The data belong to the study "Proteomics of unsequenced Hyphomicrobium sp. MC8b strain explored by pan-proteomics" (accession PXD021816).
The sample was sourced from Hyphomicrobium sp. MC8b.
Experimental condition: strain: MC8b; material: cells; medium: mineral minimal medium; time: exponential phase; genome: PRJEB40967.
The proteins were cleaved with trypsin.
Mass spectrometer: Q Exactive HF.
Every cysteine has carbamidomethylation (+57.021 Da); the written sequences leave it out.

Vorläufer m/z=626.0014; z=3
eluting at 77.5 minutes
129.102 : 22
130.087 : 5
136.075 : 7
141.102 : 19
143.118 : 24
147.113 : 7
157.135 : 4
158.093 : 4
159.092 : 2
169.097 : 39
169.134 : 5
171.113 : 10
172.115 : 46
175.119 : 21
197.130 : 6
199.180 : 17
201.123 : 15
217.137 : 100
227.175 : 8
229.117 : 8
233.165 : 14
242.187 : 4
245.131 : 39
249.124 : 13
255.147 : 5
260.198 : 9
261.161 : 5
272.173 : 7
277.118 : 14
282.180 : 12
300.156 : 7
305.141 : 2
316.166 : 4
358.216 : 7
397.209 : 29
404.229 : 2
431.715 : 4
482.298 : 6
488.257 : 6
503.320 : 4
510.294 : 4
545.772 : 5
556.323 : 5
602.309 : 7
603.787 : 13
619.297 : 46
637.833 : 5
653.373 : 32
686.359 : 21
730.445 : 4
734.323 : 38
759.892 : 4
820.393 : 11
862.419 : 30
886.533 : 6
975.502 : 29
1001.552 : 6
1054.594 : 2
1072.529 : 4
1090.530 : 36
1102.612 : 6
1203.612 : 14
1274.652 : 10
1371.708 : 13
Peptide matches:
1. IFVNQP(ox)M(ox)DLLADLLNK - 25%
2. IFVNQP(ox)M(ox)DLLADLNLK - 5%
Two adjacent residues could be the other way round.
Annotation, assuming the first:
129.102 : 22 y1-H2O
130.087 : 5 y1-NH3
136.075 : 7 none
141.102 : 19 none
143.118 : 24 none
147.113 : 7 y1
157.135 : 4 none
158.093 : 4 none
159.092 : 2 none
169.097 : 39 none
169.134 : 5 none
171.113 : 10 none
172.115 : 46 none
175.119 : 21 none
197.130 : 6 none
199.180 : 17 none
201.123 : 15 none
217.137 : 100 none
227.175 : 8 none
229.117 : 8 none
233.165 : 14 a2
242.187 : 4 none
245.131 : 39 none
249.124 : 13 none
255.147 : 5 none
260.198 : 9 none
261.161 : 5 b2
272.173 : 7 none
277.118 : 14 none
282.180 : 12 none
300.156 : 7 none
305.141 : 2 none
316.166 : 4 none
358.216 : 7 none
397.209 : 29 none
404.229 : 2 none
431.715 : 4 none
482.298 : 6 none
488.257 : 6 none
503.320 : 4 none
510.294 : 4 none
545.772 : 5 none
556.323 : 5 none
602.309 : 7 none
603.787 : 13 none
619.297 : 46 none
637.833 : 5 y11²⁺
653.373 : 32 none
686.359 : 21 none
730.445 : 4 none
734.323 : 38 none
759.892 : 4 none
820.393 : 11 none
862.419 : 30 b7
886.533 : 6 none
975.502 : 29 none
1001.552 : 6 none
1054.594 : 2 none
1072.529 : 4 b9-H2O
1090.530 : 36 b9
1102.612 : 6 none
1203.612 : 14 b10
1274.652 : 10 b11
1371.708 : 13 none